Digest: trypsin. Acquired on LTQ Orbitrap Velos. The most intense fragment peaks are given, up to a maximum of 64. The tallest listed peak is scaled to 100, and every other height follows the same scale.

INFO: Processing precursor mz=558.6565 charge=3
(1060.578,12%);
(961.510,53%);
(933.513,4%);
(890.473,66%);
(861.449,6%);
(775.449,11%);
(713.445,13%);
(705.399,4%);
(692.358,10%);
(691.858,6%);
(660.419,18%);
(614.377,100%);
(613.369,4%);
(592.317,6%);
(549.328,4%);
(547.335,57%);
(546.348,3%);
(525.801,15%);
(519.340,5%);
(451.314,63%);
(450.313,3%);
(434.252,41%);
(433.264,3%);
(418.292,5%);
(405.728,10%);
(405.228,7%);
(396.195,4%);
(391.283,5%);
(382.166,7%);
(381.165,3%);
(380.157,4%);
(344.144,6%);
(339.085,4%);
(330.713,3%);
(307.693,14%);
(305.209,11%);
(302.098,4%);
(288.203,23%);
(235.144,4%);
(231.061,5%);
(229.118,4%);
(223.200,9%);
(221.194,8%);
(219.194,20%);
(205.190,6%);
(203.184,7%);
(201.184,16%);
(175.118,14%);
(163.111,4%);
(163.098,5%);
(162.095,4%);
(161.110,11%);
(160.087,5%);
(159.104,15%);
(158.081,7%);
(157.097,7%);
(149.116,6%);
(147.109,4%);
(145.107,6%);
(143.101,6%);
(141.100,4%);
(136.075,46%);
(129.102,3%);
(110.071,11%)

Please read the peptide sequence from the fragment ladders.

The precursor at m/z 558.6565, charge 3+, has a neutral mass of 1672.948 Da.

y ions: C-terminus first, starting mass water plus a proton (19.018):
y1 451.314: +432.296 = K(+304.21)
y2 614.377: +163.063 = Y
y3 713.445: +99.068 = V
Gap between the last y ion and the whole peptide (MH+): 960.51 = a gap that this step does not resolve

b fragments, read from the N-terminus, starting with one proton (1.007):
b1 434.252: +433.245 = E with the terminal +304.21
b2 547.335: +113.083 = L/I
b3 660.419: +113.084 = L/I
b4 775.449: +115.030 = D
b5 890.473: +115.024 = D
b6 961.510: +71.037 = A
b7 1060.578: +99.068 = V
Remainder from the last b ion to MH+ minus water: 595.37 = possibly K(+304.21) + Y

The matched peptide reads (itraq8)-ELIDDAVYK(itraq8) and has a calculated mass of 1672.950 Da. These steps cannot tell L from I.

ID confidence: almost certain, 99%
Assignments:
y1: 451.314
y2: 614.377
y2(2+): 307.693
y3: 713.445
b1: 434.252
b2: 547.335
b3: 660.419
b4: 775.449
b5: 890.473
b6: 961.510
b7: 1060.578
a2: 519.340
a6: 933.513
internal ID: 229.118
internal DD: 231.061
internal DDA: 302.098
internal IDD: 344.144
imm Y: 136.075
tag ion: 305.209